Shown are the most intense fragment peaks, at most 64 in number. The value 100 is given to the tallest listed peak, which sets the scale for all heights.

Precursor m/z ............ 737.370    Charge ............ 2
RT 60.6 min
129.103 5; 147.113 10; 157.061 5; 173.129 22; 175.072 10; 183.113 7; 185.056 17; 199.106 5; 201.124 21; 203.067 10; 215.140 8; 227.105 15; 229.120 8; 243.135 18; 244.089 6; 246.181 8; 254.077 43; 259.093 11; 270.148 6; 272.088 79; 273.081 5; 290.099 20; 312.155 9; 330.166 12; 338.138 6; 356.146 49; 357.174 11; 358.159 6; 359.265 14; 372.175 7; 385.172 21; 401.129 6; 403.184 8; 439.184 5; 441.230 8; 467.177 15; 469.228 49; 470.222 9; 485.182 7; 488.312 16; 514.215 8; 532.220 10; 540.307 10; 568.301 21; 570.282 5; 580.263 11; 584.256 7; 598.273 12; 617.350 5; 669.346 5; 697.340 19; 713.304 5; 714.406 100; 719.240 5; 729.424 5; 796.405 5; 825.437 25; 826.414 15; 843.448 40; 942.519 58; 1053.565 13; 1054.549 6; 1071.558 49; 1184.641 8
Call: DSSLEVEPEELVK, almost certain
Modified residues: none; Calculated monoisotopic mass: 1472.7246 Da; Intensity explained: 78%
Fragment annotation: 129.10 y1-H2O; 147.11 y1; 173.13 int SL-CO; 175.07 a2; 183.11 int SL-H2O; 185.06 b2-H2O; 199.11 int EP-CO; 201.12 int SL; 203.07 b2; 215.14 int LE-CO; 227.11 int EP; 229.12 int EV; 243.14 int LE; 246.18 y2; 259.09 int EE; 272.09 b3-H2O; 290.10 b3; 312.16 int SLE-H2O; 330.17 int SLE; 338.14 int EPE-H2O; 356.15 int EPE; 358.16 int EVE; 359.27 y3; 372.18 int EEL; 385.17 b4-H2O; 403.18 b4; 469.23 int PEEL; 488.31 y4; 514.22 b5-H2O; 532.22 b5; 568.30 int PEELV; 617.35 y5; 714.41 y6; 825.44 y7-H2O; 826.41 y7-NH3; 843.45 y7; 942.52 y8; 1071.56 y9; 1184.64 y10

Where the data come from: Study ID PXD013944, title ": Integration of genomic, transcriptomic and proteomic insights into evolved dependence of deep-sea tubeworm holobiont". Trophosome proteins extracted, separated by SDS-PAGE, in-gel trypsin digested; LC-MS/MS on LTQ Orbitrap; Mascot search against host and symbiont databases, emPAI quantitation. Experimental condition: organism: Paraescarpia echinospica with endosymbiont; material: trophosome; setting: deep-sea cold seep. Cleavage enzyme: trypsin. The spectra were recorded on LTQ Orbitrap.